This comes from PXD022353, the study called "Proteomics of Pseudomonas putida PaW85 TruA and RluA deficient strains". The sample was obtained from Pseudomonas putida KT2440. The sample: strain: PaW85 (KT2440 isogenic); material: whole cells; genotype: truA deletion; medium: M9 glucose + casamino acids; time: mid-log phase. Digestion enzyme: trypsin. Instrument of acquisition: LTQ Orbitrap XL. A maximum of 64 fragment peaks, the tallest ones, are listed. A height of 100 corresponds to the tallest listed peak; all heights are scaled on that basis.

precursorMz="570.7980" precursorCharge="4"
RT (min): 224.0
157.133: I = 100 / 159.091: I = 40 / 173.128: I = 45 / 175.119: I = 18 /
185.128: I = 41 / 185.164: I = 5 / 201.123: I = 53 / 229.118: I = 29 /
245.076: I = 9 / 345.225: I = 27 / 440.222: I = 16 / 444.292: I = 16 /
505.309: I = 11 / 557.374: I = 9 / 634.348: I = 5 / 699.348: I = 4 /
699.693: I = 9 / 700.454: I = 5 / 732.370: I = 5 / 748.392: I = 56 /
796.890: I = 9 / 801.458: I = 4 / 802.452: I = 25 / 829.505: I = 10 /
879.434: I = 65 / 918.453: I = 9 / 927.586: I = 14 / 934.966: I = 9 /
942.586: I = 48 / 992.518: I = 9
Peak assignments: a2 at 157.133 | imm W at 159.091 | y1 at 175.119 | b2 at 185.128 | internal-VE-CO at 201.123 | internal-VE at 229.118 | y7^2 at 440.222 | y4 at 505.309 | y5 at 634.348 | y17^3 at 699.348 | y12^2 at 732.370 | y6 at 748.392 | y13^2 at 796.890 | y7 at 879.434 | y8 at 992.518
Proposed peptides:
* AIVEFKEGLDWLMNETTKR	99%
Modifications: none | Chemical formula: C102H162N26O31S | Precursor mass error: +0.4 ppm | Matched intensity: 65% | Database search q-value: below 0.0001 | Source protein: DNA gyrase subunit B (gyrB, P13364) | Location: 717-735 | Precursor neutral mass: 2279.163 Da | Stretches of unproven order: A1-I2, V3-K6, G8-W11, T16-K18